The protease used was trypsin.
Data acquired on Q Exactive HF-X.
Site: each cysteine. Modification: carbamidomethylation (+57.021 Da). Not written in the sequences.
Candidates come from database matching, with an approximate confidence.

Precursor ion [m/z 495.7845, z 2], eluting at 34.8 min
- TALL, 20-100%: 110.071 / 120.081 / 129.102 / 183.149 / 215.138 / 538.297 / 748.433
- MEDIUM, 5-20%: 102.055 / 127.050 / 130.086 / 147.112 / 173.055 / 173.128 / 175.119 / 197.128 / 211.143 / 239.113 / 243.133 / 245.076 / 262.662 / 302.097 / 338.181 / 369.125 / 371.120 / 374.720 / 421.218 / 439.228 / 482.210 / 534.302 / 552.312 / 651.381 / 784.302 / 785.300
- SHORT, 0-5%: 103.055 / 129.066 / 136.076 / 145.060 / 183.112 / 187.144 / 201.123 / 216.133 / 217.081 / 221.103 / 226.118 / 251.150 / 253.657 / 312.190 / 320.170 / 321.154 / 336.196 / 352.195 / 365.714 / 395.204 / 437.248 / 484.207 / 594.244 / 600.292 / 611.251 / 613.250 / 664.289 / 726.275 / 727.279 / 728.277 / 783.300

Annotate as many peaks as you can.
175.119 y1 +R, 338.181 y2 +Y, 437.248 y3 +V, 538.297 y4 +T, 651.381 y5 +I, 748.433 y6 +P, 374.720 y6++, 243.133 b2 +EI, 320.170 y2-H2O, 321.154 y2-NH3, 365.714 y6-H2O++, 102.055 a1, 215.138 a2, 312.190 a3, 136.076 imm Y

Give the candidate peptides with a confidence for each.
EIPITVYR
Certainty: very strong, 99%

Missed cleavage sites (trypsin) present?
Missed cleavages: none.

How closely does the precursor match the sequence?
The theoretical value, m/z 495.7846, yields a relative error of -0.1 ppm.